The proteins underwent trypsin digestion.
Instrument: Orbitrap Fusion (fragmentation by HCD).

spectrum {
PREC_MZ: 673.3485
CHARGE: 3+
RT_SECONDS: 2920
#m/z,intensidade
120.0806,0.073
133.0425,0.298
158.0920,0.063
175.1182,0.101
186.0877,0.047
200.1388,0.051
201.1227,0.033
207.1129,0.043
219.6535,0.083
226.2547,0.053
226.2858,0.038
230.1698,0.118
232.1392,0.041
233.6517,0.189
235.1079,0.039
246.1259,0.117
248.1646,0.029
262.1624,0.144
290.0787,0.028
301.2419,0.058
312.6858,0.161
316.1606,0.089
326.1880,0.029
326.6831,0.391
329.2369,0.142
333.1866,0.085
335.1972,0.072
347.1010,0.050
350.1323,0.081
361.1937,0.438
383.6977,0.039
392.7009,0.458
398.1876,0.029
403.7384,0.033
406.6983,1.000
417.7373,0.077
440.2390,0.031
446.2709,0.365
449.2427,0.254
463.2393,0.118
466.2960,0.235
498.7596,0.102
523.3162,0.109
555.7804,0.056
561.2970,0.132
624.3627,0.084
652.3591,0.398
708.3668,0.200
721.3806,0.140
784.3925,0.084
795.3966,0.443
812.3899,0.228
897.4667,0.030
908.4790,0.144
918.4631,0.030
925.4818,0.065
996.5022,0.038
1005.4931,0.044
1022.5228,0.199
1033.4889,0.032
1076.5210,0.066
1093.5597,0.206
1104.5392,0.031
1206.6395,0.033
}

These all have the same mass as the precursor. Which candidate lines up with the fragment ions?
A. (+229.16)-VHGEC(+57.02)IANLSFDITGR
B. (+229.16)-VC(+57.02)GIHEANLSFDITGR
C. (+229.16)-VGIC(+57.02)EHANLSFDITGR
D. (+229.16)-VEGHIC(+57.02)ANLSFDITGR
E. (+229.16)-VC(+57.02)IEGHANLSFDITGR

Best fit: A
Matched fragment ions of the b and y series: 25 for A, 16 for B, 16 for C, 18 for D and 16 for E.

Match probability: 99%
Fragment assignments:
120.08	imm. F
133.04	imm. C(cam)
158.09	y1-NH3
175.12	y1
186.09	internal AN
201.12	internal LS
207.11	internal SF-CO
230.17	cleaved tag
232.14	y2
233.65	b2 2+
235.11	internal SF
262.16	b3 2+
290.08	internal EC(+57.02)
301.24	a1
316.16	y3-NH3
326.68	b4 2+
329.24	b1
333.19	y3
347.10	internal GEC(+57.02)
350.13	internal SFD
406.70	b5 2+
446.27	y4
463.24	b6 2+
466.30	b2
498.76	b7 2+
523.32	b3
555.78	b8 2+
561.30	y5
624.36	a4
652.36	b4
708.37	y6
784.39	a5
795.40	y7
812.39	b5
908.48	y8
925.48	b6
996.50	b7
1005.49	y9-NH3
1022.52	y9
1093.56	y10
1206.64	y11